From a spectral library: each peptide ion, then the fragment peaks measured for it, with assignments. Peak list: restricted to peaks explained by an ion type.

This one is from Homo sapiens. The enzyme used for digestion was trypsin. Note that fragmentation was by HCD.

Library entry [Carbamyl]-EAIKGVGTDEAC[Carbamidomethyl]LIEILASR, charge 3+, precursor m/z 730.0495
(158.092,5)(y1-NH3) (175.119,17)(y1) (199.180,7)(int. LI-CO) (201.086,11)(int. EA)
(215.139,10)(int. IE-CO) (227.175,7)(int. LI) (243.133,14)(int. IE) (245.077,9)(int. DE)
(245.124,5)(y2-NH3) (246.127,7)(int. C[Carbamidomethyl]L-CO) (262.150,17)(y2) (274.123,4)(int. C[Carbamidomethyl]L)
(316.114,6)(int. DEA) (316.162,5)(y3-NH3) (333.187,45)(y3) (356.216,9)(int. LIE)
(387.202,4)(int. C[Carbamidomethyl]LI) (403.144,6)(int. GTDE) (446.271,40)(y4) (467.260,7)(b4-H2O)
(485.269,9)(b4) (524.284,5)(b5-H2O) (559.356,50)(y5) (623.351,6)(b6-H2O)
(624.339,10)(b6-NH3) (641.360,15)(b6) (670.389,8)(y6-H2O) (688.397,100)(y6)
(801.482,74)(y7) (914.573,30)(y8) (1043.497,6)(b10) (1074.603,26)(y9)
(1114.542,8)(b11) (1145.634,5)(y10) (1257.544,4)(b12-NH3) (1274.560,11)(b12)
(1387.645,5)(b13)
ID confidence: very strong, 98%